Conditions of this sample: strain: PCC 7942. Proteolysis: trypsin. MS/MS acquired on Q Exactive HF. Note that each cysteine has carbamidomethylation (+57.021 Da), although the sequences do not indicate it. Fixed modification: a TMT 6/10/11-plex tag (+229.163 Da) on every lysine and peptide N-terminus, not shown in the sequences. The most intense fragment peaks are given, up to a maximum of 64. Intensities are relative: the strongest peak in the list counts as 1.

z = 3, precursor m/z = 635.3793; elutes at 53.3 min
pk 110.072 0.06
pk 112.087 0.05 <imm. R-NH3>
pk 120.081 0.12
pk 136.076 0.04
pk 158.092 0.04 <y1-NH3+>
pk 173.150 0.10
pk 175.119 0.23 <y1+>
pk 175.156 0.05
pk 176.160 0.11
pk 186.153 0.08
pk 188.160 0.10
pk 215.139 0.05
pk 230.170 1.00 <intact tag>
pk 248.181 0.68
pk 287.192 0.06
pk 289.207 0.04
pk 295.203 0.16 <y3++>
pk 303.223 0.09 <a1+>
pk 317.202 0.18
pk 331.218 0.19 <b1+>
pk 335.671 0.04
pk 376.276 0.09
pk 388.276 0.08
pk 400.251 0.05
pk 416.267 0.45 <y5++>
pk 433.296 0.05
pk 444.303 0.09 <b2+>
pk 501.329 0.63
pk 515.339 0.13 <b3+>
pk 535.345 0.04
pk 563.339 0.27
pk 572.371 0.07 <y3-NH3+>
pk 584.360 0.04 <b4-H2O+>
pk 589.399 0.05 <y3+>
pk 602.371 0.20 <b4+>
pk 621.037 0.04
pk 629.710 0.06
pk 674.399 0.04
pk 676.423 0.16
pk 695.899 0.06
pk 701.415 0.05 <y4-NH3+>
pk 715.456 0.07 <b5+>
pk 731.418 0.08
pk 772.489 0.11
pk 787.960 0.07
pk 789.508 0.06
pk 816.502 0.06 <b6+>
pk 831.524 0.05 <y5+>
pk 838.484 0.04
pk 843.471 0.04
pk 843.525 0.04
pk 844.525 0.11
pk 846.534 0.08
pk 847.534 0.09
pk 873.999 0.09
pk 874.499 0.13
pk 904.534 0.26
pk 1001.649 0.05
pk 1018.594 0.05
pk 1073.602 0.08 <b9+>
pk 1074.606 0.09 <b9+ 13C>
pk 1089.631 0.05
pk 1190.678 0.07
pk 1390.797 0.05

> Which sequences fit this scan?
1) TLASLTAADLEGKR, 0.99

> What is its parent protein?
Phosphoglycerate kinase (pgk, Q31P73), residues 5 to 18; it is shared, with other genes numbering 1.

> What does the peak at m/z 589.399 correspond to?
m/z 589.399 is labelled y3+, which refers to the last 3 residues (GKR), charge 1+.

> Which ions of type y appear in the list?
y1, y3 and y5.